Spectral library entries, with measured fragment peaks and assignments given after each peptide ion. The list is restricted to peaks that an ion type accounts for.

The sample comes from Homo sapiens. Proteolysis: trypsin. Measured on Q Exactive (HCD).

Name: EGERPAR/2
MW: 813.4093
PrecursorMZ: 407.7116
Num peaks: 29
112.087 195 imm R-NH3
141.102 49 internal PA-CO
157.109 38 y(1)-H2O
158.092 191 y(1)-NH3
159.076 101 a(2)
169.061 186 b(2)-H2O
169.097 65 internal PA
175.119 758 y(1)
187.071 148 b(2)
229.129 41 y(2)-NH3
241.645 96 y(4)-NH3^2+
246.156 89 y(2)
250.158 454 y(4)^2+
298.103 93 b(3)-H2O
314.680 36 y(5)^2+
325.198 78 y(3)-H2O
326.183 144 y(3)-NH3
334.678 105 y(6)-NH3^2+
343.210 999 y(3)
398.707 775 precursor-H2O^2+
444.216 37 a(4)
454.204 247 b(4)-H2O
472.214 126 b(4)
482.283 211 y(4)-NH3
611.326 86 y(5)-NH3
612.310 208 a(6)
622.294 118 b(6)-H2O
640.304 167 b(6)
668.347 220 y(6)-NH3
Estimated probability: 0.99

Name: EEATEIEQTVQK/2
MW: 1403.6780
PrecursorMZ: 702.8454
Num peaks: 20
129.102 999 y(1)-H2O
130.085 235 y(1)-NH3
147.113 452 y(1)
231.097 488 a(2)
241.080 224 b(2)-H2O
257.159 171 y(2)-H2O
258.144 336 y(2)-NH3
259.092 313 b(2)
275.170 258 y(2)
312.119 144 b(3)-H2O
374.238 172 y(3)
413.163 252 b(4)-H2O
475.285 227 y(4)
586.324 171 y(5)-NH3
603.342 167 y(5)
638.324 315 y(11)^2+
732.386 364 y(6)
845.461 272 y(7)
974.507 257 y(8)
1075.549 101 y(9)
Estimated probability: 0.99

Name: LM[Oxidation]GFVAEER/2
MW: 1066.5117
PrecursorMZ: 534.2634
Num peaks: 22
120.081 166 imm F
158.092 51 y(1)-NH3
175.119 309 y(1)
197.128 274 b(2)-CH4SO
205.064 78 internal M[Oxidation]G
254.150 50 b(3)-CH4SO
261.126 191 b(2)
287.134 49 y(2)-NH3
304.162 278 y(2)
318.148 92 b(3)
352.132 79 internal M[Oxidation]GF
433.203 56 y(3)
469.205 32 y(8)-NH3^2+
487.216 27 y(4)-NH3
502.263 110 precursor-CH4SO^2+
504.241 292 y(4)
603.309 298 y(5)
750.377 137 y(6)
790.373 30 y(7)-NH3
807.398 999 y(7)
890.434 121 y(8)-CH4SO
954.433 66 y(8)
Estimated probability: 0.99

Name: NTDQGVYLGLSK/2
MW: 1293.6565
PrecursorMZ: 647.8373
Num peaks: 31
129.102 776 y(1)-H2O
130.086 228 y(1)-NH3
136.076 712 imm Y
143.118 183 internal LG-CO
147.113 399 y(1)
171.113 104 internal LG
173.129 113 internal LS-CO
188.103 793 a(2)
198.087 236 b(2)-H2O
199.071 334 b(2)-NH3
201.123 112 internal LS
216.098 999 b(2)
216.135 135 y(2)-H2O
217.082 156 internal TD
234.145 669 y(2)
244.092 190 internal DQ
301.114 109 internal DQG
313.114 189 b(3)-H2O
314.096 116 b(3)-NH3
320.160 88 internal GVY
331.123 111 b(3)
334.176 172 internal YLG
347.229 160 y(3)
404.250 782 y(4)
517.335 423 y(5)
680.398 846 y(6)
779.466 173 y(7)
836.487 779 y(8)
947.523 294 y(9)-NH3
964.552 213 y(9)
1079.571 424 y(10)
Estimated probability: 0.99